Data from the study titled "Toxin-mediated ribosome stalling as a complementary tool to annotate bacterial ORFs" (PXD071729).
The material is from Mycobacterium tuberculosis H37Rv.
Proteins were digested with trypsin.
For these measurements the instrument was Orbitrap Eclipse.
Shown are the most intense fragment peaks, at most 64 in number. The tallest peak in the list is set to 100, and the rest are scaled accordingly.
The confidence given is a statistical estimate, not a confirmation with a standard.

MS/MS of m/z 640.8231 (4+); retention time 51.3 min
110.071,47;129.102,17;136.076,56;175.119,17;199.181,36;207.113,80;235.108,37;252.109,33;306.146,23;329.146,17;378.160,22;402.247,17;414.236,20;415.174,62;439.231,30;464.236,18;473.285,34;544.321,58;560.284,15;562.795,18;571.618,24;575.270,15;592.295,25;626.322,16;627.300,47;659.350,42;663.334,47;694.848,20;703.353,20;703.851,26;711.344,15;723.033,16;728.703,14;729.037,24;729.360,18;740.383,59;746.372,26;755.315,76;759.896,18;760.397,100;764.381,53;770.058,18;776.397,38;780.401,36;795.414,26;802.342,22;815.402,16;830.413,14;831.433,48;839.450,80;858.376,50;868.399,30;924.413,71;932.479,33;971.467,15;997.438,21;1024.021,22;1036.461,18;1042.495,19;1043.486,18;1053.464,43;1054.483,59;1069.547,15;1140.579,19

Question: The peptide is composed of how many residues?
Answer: Number of residues: 24.

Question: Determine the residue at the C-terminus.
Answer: Arginine [R].

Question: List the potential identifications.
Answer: AYAAHSQEIALHQAHTATDAAVQR - very high, 99%

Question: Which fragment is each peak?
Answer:
760.397: y7
207.113: a2
544.321: y5
136.076: imm. Y
858.376: b8
831.433: y8
110.071: imm. H
659.350: y6
235.108: b2
473.285: y4
932.479: y9
795.414: y15^2
746.372: b14^2
703.851: y13^2 iso1
729.037: y20^3 iso1
306.146: b3
1024.021: y19^2
703.353: y13^2
1042.495: b10
1140.579: y11
759.896: y14^2
175.119: y1
402.247: y3
971.467: b9
1069.547: y10
830.413: y23^3
728.703: y20^3
Probably co-isolated: GVDGIVLSNHGGR, charge 2, m/z 640.84; its peaks: b4 329.146, y6 627.300, y7 740.383, y8 839.450